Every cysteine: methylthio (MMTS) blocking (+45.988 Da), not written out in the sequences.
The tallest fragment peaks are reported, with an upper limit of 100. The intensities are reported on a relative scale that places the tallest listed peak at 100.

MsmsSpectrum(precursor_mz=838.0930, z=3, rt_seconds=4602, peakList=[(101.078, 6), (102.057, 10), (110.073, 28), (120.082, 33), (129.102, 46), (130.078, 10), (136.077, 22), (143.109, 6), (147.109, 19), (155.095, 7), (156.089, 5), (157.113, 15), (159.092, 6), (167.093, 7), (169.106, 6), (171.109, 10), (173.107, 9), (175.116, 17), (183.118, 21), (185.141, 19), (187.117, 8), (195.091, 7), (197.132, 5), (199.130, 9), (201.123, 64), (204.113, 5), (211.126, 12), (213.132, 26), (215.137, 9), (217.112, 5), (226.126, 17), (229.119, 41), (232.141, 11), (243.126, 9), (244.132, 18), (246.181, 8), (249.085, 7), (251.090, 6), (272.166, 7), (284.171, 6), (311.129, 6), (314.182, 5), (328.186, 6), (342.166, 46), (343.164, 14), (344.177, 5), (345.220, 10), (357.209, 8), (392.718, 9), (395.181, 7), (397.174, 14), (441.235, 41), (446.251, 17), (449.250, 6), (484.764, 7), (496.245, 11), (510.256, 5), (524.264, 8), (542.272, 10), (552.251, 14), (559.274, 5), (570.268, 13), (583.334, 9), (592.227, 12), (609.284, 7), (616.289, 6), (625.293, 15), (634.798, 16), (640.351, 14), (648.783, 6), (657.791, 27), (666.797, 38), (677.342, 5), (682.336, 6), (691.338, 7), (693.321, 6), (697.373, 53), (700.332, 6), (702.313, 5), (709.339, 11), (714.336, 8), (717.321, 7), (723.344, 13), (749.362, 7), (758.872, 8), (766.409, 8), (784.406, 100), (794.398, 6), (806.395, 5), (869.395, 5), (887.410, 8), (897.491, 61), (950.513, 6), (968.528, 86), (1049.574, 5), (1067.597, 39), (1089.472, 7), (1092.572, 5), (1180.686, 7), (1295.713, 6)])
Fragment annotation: [(175.116, "y(1)"), (232.141, "y(2)"), (345.220, "y(3)"), (583.334, "y(5)"), (640.351, "y(6)"), (697.373, "y(7)"), (784.406, "y(8)"), (897.491, "y(9)"), (449.250, "y(9)^2"), (968.528, "y(10)"), (484.764, "y(10)^2"), (1067.597, "y(11)"), (1180.686, "y(12)"), (1295.713, "y(13)"), (229.119, "b(2)"), (570.268, "b(5)"), (887.410, "b(8)"), (1089.472, "b(10)"), (609.284, "b(11)^2"), (666.797, "b(12)^2"), (723.344, "b(13)^2"), (950.513, "y(10)-18"), (1049.574, "y(11)-18"), (552.251, "b(5)-18"), (869.395, "b(8)-18"), (657.791, "b(12)-18^2"), (714.336, "b(13)-18^2"), (102.057, "a(1)"), (201.123, "a(2)"), (542.272, "a(5)"), (215.137, "int TL"), (328.186, "int DIV"), (110.073, "immonium H"), (120.082, "immonium F")]
First choice: EVFGHM(+15.99)GLSDKDIVALSGGHTLGR [almost certain, 99%]
Molecular formula: C108H174N32O35S | Calculated monoisotopic mass: 2511.2540 Da | Bond coverage: 16 of 23 | Precursor neutral mass: 2511.257 Da | Residues whose order the peaks leave open: E1-V2, F3-H5, M6-L8, S9-D10, H20-T21

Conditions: The sample under study is from Solanum tuberosum. Sample conditions: material: tuber tissue. The proteins were cleaved with trypsin. For these measurements the instrument was Q Exactive.